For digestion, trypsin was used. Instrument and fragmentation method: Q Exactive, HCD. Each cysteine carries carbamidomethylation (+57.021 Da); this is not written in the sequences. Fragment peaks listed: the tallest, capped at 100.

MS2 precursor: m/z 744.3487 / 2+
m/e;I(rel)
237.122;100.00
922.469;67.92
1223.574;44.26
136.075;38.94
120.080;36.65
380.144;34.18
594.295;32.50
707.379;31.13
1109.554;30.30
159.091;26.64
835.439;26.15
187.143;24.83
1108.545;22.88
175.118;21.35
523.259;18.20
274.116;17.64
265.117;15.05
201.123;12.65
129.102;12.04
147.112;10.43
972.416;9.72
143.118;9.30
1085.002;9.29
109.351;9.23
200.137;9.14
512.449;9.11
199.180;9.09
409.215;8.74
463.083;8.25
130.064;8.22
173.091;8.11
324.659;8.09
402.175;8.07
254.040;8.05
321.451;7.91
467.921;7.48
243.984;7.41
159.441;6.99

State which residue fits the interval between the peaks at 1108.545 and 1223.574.
The difference is 115.029, which corresponds to aspartate (D), residue mass 115.027.

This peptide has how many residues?
It has 12 residues.

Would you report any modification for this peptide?
No.

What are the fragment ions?
y1 +R	175.118
y3 +FS	409.215
y4 +N	523.259
y5 +A	594.295
y6 +I	707.379
y7 +Q	835.439
y8 +S	922.469
y9 +W	1108.545
y10 +D	1223.574
b2 +TY	265.117
b3 +D	380.144
a2	237.122
int(WS)	274.116
int(WSQ)	402.175
imm F	120.080
imm Y	136.075
imm W	159.091
y9 M+1	1109.554

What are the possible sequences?
TYDWSQIANFSR, 99%

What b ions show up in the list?
b2 and b3.

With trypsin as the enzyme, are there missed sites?
It has none.

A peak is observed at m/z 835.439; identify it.
m/z 835.439 is due to y7, that is, the last 7 residues (QIANFSR), charge 1+.